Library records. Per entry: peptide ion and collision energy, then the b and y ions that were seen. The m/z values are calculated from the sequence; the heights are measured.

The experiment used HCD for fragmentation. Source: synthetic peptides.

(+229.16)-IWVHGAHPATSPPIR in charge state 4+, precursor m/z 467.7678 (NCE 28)
175.119 / 0.08 <y1>;
241.658 / 0.18 <y4²⁺>;
285.174 / 0.03 <y5²⁺>;
343.254 / 0.04 <b1>;
344.198 / 0.08 <b7³⁺>;
376.549 / 0.05 <b8³⁺>;
383.234 / 0.06 <b4²⁺>;
385.256 / 0.17 <y3>;
400.228 / 0.18 <b9³⁺>;
411.745 / 0.09 <b5²⁺>;
414.223 / 0.06 <y12³⁺>;
419.743 / 0.22 <y8²⁺>;
433.910 / 0.05 <b10³⁺>;
447.263 / 0.13 <b6²⁺>;
462.921 / 0.07 <b11³⁺>;
482.309 / 0.36 <y4>;
488.272 / 0.03 <y9²⁺>;
515.793 / 1.00 <b7²⁺>;
529.334 / 0.11 <b2>;
552.301 / 0.10 <y11²⁺>;
564.319 / 0.01 <b8²⁺>;
565.317 / 0.02 <b14³⁺>;
569.341 / 0.19 <y5>;
599.838 / 0.06 <b9²⁺>;
620.831 / 0.10 <y12²⁺>;
628.402 / 0.12 <b3>;
670.388 / 0.51 <y6>;
693.878 / 0.03 <b11²⁺>;
741.425 / 0.08 <y7>;
765.461 / 0.03 <b4>;
822.482 / 0.03 <b5>;
838.478 / 0.04 <y8>;
893.519 / 0.11 <b6>

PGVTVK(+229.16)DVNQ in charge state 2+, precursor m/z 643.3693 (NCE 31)
147.076 / 0.29 <y1>;
155.081 / 1.00 <b2>;
254.150 / 0.52 <b3>;
261.119 / 0.38 <y2>;
355.198 / 0.21 <b4>;
360.188 / 0.04 <y3>;
406.266 / 0.12 <b6²⁺>;
454.266 / 0.06 <b5>;
463.779 / 0.42 <b7²⁺>;
513.313 / 0.06 <b8²⁺>;
570.335 / 0.04 <b9²⁺>;
811.524 / 0.17 <b6>;
832.473 / 0.46 <y5>;
926.551 / 0.21 <b7>;
931.541 / 0.21 <y6>;
1025.619 / 0.11 <b8>;
1032.589 / 0.29 <y7>

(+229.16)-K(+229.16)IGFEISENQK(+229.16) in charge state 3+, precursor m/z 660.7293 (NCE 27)
252.671 / 0.02 <y2²⁺>;
294.218 / 0.10 <b1²⁺>;
309.692 / 0.09 <y3²⁺>;
350.760 / 0.14 <b2²⁺>;
374.214 / 0.02 <y4²⁺>;
376.276 / 0.36 <y1>;
379.270 / 0.11 <b3²⁺>;
417.730 / 0.06 <y5²⁺>;
452.805 / 0.20 <b4²⁺>;
474.272 / 0.03 <y6²⁺>;
504.334 / 0.19 <y2>;
517.326 / 1.00 <b5²⁺>;
573.868 / 0.88 <b6²⁺>;
587.428 / 0.04 <b1>;
617.384 / 0.41 <b7²⁺>;
618.377 / 0.38 <y3>;
681.905 / 0.38 <b8²⁺>;
700.512 / 0.01 <b2>;
738.927 / 0.16 <b9²⁺>;
747.420 / 0.13 <y4>;
802.956 / 0.11 <b10²⁺>;
834.452 / 0.26 <y5>;
947.536 / 0.08 <y6>;
1033.645 / 0.03 <b5>;
1076.578 / 0.03 <y7>;
1280.668 / 0.02 <y9>

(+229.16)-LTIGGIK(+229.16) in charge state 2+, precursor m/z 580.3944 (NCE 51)
343.254 / 1.00 <b1>;
376.276 / 0.66 <y1>;
444.302 / 0.71 <b2>;
489.360 / 0.12 <y2>;
546.381 / 0.14 <y3>;
557.386 / 0.14 <b3>;
603.403 / 0.30 <y4>;
614.407 / 0.21 <b4>;
671.429 / 0.21 <b5>;
817.534 / 0.07 <y6>

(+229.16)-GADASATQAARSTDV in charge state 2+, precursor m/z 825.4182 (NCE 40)
233.113 / 0.09 <y2>;
287.192 / 0.21 <b1>;
334.161 / 0.02 <y3>;
358.229 / 0.17 <b2>;
421.193 / 0.02 <y4>;
473.256 / 1.00 <b3>;
544.293 / 0.19 <b4>;
577.294 / 0.05 <y5>;
615.325 / 0.19 <b11²⁺>;
631.325 / 0.28 <b5>;
648.331 / 0.04 <y6>;
658.841 / 0.03 <b12²⁺>;
702.362 / 0.38 <b6>;
709.365 / 0.05 <b13²⁺>;
719.368 / 0.06 <y7>;
766.879 / 0.55 <b14²⁺>;
803.410 / 0.30 <b7>;
847.427 / 0.04 <y8>;
931.468 / 0.18 <b8>;
948.474 / 0.06 <y9>;
1002.505 / 0.14 <b9>;
1019.512 / 0.05 <y10>;
1073.542 / 0.08 <b10>;
1106.544 / 0.07 <y11>;
1177.581 / 0.40 <y12>;
1292.608 / 0.05 <y13>;
1363.645 / 0.04 <y14>

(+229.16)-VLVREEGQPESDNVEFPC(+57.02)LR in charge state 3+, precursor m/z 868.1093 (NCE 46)
175.119 / 1.00 <y1>;
273.147 / 0.03 <y4²⁺>;
288.203 / 0.24 <y2>;
329.239 / 0.95 <b1>;
349.250 / 0.10 <b4²⁺>;
413.771 / 0.03 <b5²⁺>;
442.323 / 0.90 <b2>;
448.234 / 0.08 <y3>;
478.292 / 0.13 <b6²⁺>;
506.803 / 0.11 <b7²⁺>;
541.391 / 0.49 <b3>;
545.286 / 0.55 <y4>;
570.832 / 0.26 <b8²⁺>;
619.359 / 0.06 <b9²⁺>;
683.880 / 0.15 <b10²⁺>;
692.355 / 0.46 <y5>;
697.492 / 0.05 <b4>;
727.396 / 0.06 <b11²⁺>;
784.910 / 0.31 <b12²⁺>;
821.397 / 0.14 <y6>;
841.931 / 0.18 <b13²⁺>;
920.466 / 0.07 <y7>;
955.577 / 0.09 <b6>;
1012.599 / 0.10 <b7>;
1034.509 / 0.19 <y8>;
1140.657 / 0.08 <b8>;
1149.536 / 0.03 <y9>;
1236.568 / 0.06 <y10>;
1462.663 / 0.04 <y12>

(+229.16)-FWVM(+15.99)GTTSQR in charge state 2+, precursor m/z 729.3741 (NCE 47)
175.119 / 0.55 <y1>;
303.178 / 0.16 <y2>;
377.239 / 1.00 <b1>;
390.210 / 0.27 <y3>;
491.257 / 0.22 <y4>;
563.318 / 0.50 <b2>;
592.305 / 0.05 <y5>;
649.326 / 0.17 <y6>;
662.386 / 0.25 <b3>;
809.422 / 0.02 <b4>

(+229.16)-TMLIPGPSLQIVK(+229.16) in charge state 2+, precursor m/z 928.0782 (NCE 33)
331.218 / 0.15 <b1>;
376.276 / 0.26 <y1>;
462.258 / 0.35 <b2>;
475.344 / 0.16 <y2>;
507.331 / 0.02 <y7²⁺>;
575.342 / 1.00 <b3>;
584.369 / 0.15 <y9²⁺>;
588.428 / 0.10 <y3>;
640.911 / 0.02 <y10²⁺>;
688.427 / 0.86 <b4>;
716.487 / 0.07 <y4>;
785.479 / 0.01 <b5>;
829.571 / 0.02 <y5>;
842.501 / 0.03 <b6>;
1013.656 / 0.05 <y7>;
1070.677 / 0.04 <y8>;
1167.730 / 0.53 <y9>;
1280.814 / 0.03 <y10>;
1393.898 / 0.01 <y11>

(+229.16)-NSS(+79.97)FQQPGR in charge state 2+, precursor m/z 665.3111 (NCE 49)
175.119 / 1.00 <y1>;
229.130 / 0.12 <y4²⁺>;
232.140 / 0.07 <y2>;
293.159 / 0.04 <y5²⁺>;
329.193 / 0.68 <y3>;
344.213 / 0.61 <b1>;
431.245 / 0.19 <b2>;
457.252 / 0.07 <y4>;
585.310 / 0.07 <y5>;
732.379 / 0.07 <y6>

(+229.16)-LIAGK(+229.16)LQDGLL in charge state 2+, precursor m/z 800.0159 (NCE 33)
343.254 / 0.24 <b1>;
456.338 / 0.15 <b2>;
471.331 / 0.06 <b5²⁺>;
527.375 / 0.09 <b3>;
527.873 / 0.06 <b6²⁺>;
584.397 / 0.02 <b4>;
591.902 / 0.13 <b7²⁺>;
649.416 / 1.00 <b8²⁺>;
677.927 / 0.20 <b9²⁺>;
734.469 / 0.43 <b10²⁺>;
941.655 / 0.01 <b5>;
1015.635 / 0.01 <y7>;
1054.739 / 0.01 <b6>;
1072.656 / 0.06 <y8>;
1143.693 / 0.11 <y9>;
1256.778 / 0.09 <y10>